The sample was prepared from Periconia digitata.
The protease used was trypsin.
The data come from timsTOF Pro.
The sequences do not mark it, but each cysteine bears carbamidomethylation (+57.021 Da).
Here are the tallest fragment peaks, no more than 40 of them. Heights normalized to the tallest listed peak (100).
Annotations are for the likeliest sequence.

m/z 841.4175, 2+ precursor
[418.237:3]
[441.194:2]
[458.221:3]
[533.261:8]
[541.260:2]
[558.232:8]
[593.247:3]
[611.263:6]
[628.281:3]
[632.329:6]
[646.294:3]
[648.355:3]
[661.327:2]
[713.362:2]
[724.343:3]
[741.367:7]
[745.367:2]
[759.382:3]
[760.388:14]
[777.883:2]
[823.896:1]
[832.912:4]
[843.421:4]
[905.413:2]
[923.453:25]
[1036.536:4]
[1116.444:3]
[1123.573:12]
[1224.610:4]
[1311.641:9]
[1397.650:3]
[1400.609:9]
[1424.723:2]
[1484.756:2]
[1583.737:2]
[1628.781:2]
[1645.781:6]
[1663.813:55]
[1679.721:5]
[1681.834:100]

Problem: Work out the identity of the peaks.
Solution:
ion	m/z
y4+	418.237
y5+	533.261
y6+	632.329
y7+	760.388
y8+	923.453
y9+	1036.536
y10+	1123.573
y11+	1224.610
y12+	1311.641
y13+	1424.723
b4+	458.221
b6+	646.294
b7+	759.382
b4-NH3+	441.194
b5-H2O+	541.260
b6-H2O+	628.281
b7-H2O+	741.367
b8-NH3+	905.413
parent+	1681.834

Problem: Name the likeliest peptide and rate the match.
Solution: QELSTSLYQVDAATR (confidence 99%)